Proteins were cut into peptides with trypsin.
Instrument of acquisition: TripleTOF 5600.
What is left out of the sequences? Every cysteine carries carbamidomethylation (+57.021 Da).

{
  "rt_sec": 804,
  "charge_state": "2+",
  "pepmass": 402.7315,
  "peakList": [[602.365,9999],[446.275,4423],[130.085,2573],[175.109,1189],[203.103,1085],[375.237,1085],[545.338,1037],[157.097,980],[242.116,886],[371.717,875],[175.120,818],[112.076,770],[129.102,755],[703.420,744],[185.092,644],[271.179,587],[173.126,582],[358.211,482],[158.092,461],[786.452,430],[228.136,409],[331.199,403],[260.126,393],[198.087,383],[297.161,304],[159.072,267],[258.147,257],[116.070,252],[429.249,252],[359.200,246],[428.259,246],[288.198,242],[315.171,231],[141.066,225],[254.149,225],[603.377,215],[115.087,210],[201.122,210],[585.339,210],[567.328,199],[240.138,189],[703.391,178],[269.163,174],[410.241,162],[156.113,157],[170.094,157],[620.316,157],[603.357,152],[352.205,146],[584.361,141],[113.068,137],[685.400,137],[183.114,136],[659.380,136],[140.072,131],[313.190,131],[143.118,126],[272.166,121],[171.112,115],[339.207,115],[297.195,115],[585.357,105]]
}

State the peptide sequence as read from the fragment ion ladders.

With m/z 402.7315 and charge 2+, the precursor has a neutral mass of 803.448 Da.

With water plus a proton (19.018) as the starting point, the y ladder from the C-terminus reads:
y1 175.120: +156.102 = R
y2 288.198: +113.078 = L/I
y3 375.237: +87.039 = S
y4 446.275: +71.038 = A
y5 545.338: +99.063 = V
y6 602.365: +57.027 = G
y7 703.420: +101.055 = T
Interval from the last y ion to the full peptide (MH+): 101.04 = T

Beginning at a proton (1.007), read the b ions from the N-terminus:
b2 203.103: +202.096 = possibly A + M, or T + T (order not shown)
b3 260.126: +57.023 = G

For the matched peptide, TTGVASLR, the calculated mass is 803.450 Da. The masses do not tell L from I, so that choice is not read from the ladders.

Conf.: secure
Peak labels: internal-GV-CO (129.102) | internal-VA-CO (143.118) | internal-GV (157.097) | y1-NH3 (158.092) | internal-VA (171.112) | a2 (175.109) | y1 (175.120) | b2-H2O (185.092) | b2 (203.103) | internal-GVA (228.136) | b3-H2O (242.116) | internal-TGV (258.147) | b3 (260.126) | y2-NH3 (271.179) | y2 (288.198) | internal-GVAS (315.171) | y7++ (352.205) | y3-NH3 (358.211) | y3 (375.237) | y4-H2O (428.259) | y4-NH3 (429.249) | y4 (446.275) | y5 (545.338) | y6-H2O (584.361) | y6-NH3 (585.339) | y6 (602.365) | y7-H2O (685.400) | y7 (703.420)